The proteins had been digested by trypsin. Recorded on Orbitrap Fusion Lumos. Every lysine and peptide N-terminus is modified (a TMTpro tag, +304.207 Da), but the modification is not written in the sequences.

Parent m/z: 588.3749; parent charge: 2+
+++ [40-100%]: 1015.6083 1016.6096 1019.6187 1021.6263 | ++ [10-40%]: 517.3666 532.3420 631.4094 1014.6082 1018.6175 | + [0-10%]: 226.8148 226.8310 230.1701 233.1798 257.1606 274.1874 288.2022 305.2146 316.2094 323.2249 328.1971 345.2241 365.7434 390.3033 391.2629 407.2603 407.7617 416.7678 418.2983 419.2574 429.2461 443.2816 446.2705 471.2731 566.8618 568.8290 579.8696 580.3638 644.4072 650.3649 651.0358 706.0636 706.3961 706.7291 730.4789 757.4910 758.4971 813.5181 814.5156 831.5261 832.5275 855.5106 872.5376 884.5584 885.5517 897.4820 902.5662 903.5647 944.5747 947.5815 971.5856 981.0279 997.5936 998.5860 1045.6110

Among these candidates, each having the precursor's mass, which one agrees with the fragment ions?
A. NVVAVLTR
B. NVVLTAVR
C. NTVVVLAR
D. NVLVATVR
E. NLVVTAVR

Candidate E, NLVVTAVR. Compare the matched b and y ions: 2 for A, 8 for B, 2 for C, 7 for D and 11 for E.

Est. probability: 0.99
Matched peaks: 257.1606: y_2-NH3+ | 274.1874: y_2+ | 305.2146: intact tag | 328.1971: y_3-NH3+ | 345.2241: y_3+ | 391.2629: a_1+ | 419.2574: b_1+ | 429.2461: y_4-NH3+ | 446.2705: y_4+ | 532.3420: b_2+ | 631.4094: b_3+ | 644.4072: y_6+ | 730.4789: b_4+ | 757.4910: y_7+ | 813.5181: b_5-H2O+ | 831.5261: b_5+ | 884.5584: b_6-H2O+ | 902.5662: b_6+